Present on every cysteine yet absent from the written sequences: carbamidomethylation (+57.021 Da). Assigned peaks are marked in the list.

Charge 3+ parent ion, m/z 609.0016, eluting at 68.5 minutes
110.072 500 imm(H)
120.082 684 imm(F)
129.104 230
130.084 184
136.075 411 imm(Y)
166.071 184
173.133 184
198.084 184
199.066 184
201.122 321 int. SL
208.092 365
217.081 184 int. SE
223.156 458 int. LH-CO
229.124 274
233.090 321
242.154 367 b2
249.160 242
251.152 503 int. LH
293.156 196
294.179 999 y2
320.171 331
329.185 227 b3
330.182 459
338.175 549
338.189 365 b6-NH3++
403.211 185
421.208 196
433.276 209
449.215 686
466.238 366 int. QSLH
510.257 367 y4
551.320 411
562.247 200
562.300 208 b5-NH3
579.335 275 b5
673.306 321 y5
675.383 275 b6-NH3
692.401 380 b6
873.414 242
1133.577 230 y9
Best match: IQSLHLLFSLYSEFK
Conf.: confident
Chemical formula: C88H133N19O23 | Calculated mass: 1823.9822 Da | Error: +0.4 ppm | Share of listed intensity explained: 55% | Bonds covered: 7 of 14 | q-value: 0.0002 | Protein's organism: Mus musculus | Order taken from the database: I1-Q2, L4-H5, L7-L10, S12-E13, F14-K15

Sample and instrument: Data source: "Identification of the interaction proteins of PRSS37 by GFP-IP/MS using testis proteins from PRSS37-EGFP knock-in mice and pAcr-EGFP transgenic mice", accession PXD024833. In terms of species, the sample is from Mus musculus. Recorded for this sample: material: testis; genotype: PRSS37-EGFP knock-in heterozygous; extract: anti-GFP immunoprecipitation. Proteolysis was carried out with trypsin. Run on TripleTOF 5600.